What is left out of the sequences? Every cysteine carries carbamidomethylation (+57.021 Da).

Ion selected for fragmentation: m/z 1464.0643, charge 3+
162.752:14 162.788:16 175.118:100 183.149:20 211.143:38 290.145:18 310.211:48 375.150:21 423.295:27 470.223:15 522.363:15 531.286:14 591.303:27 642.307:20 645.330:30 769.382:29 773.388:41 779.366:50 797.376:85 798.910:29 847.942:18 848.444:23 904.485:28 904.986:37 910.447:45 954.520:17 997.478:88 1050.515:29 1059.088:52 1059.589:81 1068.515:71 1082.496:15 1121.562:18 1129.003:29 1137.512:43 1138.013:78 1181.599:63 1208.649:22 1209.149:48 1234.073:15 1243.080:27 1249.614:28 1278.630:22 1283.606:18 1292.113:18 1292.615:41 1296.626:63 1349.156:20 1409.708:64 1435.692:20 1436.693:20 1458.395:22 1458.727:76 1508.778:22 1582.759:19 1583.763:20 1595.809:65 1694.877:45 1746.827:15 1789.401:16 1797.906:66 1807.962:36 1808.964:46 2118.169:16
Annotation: y1 = 175.118, y2 = 290.145, y4 = 531.286, y5 = 645.330, y6 = 773.388, y7 = 910.447, y8 = 997.478, y9 = 1068.515, y10 = 1181.599, y10²⁺ = 591.303, y11 = 1296.626, y12 = 1409.708, y13 = 1508.778, y14 = 1595.809, y15 = 1694.877, y15²⁺ = 847.942, y16 = 1807.962, y16²⁺ = 904.485, y19²⁺ = 1059.088, y22²⁺ = 1208.649, b4 = 375.150, b8 = 797.376, b11 = 1050.515, b12 = 1121.562, b13 = 1249.614, b14 = 1435.692, b15 = 1582.759, b21²⁺ = 1137.512, b24²⁺ = 1292.113, b5-H2O = 470.223, b7-H2O = 642.307, b8-H2O = 779.366, b21-NH3²⁺ = 1129.003, b23-NH3²⁺ = 1234.073, b24-NH3²⁺ = 1283.606, a8 = 769.382, p-NH3³⁺ = 1458.395, internal PL-CO = 183.149, internal PL = 211.143, internal PLV = 310.211, internal PLVI = 423.295, internal PLVIV = 522.363, y15²⁺+i = 848.444, y16²⁺+i = 904.986, y19²⁺+i = 1059.589, b21²⁺+i = 1138.013, y22²⁺+i = 1209.149, b24²⁺+i = 1292.615, b14+i = 1436.693, p-NH3³⁺+i = 1458.727, b15+i = 1583.763, y16+i = 1808.964
Best hit: TGDTIATHPGVAQWFYNDGNQPLVIVSVLDLASHQNQLDR
ID confidence: 0.99
Next best: n/a
Modifications: none; Calculated mass: 4389.1778 Da; Explained intensity: 88%; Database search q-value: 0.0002; Residues whose order the peaks leave open: T1-T4, I5-H8, P9-V11, Y16-D18, G19-Q21, P22-V24, Q37-L38

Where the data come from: Sample conditions: organism: Brassica napus; material: rapeseed protein isolate; extract: alkaline extraction, acid precipitation, soluble at pH 7.2, ultrafiltration 3 kDa. The enzyme used for digestion was trypsin. The measurements used Orbitrap Exploris 480 as the mass spectrometer and HCD for fragmentation.